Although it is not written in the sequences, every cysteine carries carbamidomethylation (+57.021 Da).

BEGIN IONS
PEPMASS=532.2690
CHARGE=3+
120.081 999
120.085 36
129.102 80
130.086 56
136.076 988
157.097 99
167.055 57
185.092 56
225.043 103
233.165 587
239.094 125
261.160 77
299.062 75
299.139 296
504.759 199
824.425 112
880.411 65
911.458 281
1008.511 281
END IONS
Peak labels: 824.425 y(7), 911.458 y(8) +S, 1008.511 y(9) +P, 504.759 y(9)(2+), 261.160 b(2) +FI, 129.102 y(1)-H2O, 130.086 y(1)-NH3, 233.165 a(2), 157.097 int. PS-CO, 185.092 int. PS, 120.081 imm(F), 136.076 imm(Y)
Candidate: FIYYPSYSRPSSK [90%]
Elemental formula: C76H107N17O21
Mass error: +1.5 ppm
Backbone bonds with an ion: 4 of 12
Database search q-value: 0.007

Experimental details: Organism(s): Rattus norvegicus. Conditions of this sample: method: nanoLC-MS/MS, data-dependent acquisition, label-free. The digestion used trypsin.